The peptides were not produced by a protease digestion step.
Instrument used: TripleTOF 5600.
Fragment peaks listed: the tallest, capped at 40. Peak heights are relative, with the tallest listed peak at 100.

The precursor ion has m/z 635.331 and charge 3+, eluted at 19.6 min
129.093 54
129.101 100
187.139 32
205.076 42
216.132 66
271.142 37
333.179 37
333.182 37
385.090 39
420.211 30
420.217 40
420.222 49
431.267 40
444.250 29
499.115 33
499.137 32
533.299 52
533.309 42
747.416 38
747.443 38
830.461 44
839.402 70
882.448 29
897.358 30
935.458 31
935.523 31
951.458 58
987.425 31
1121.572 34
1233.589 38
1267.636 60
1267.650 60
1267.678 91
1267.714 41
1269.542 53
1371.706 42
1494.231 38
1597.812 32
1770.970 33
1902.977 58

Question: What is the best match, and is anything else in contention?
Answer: SKDSTYSLSSTLTLSKAD
Match probability: 99%

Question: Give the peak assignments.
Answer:
205.076 → y2 +AD
333.179 → y3 +K
420.211 → y4 +S
533.299 → y5 +L
747.416 → y7 +LT
935.523 → y9 +ST
216.132 → b2 +SK
882.448 → b8
1371.706 → b13
1770.970 → b17
830.461 → y8-H2O
951.458 → b9-H2O

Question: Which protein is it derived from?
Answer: Immunoglobulin kappa constant (IGKC, P01834), residues 61 to 78; number of other genes with the same peptide: 1.

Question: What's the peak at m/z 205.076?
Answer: mz=205.076; ion=y2; description=the last 2 residues (AD), charge 1+

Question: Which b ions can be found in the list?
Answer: b2, b8, b13 and b17.

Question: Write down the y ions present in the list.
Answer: y2, y3, y4, y5, y7 and y9.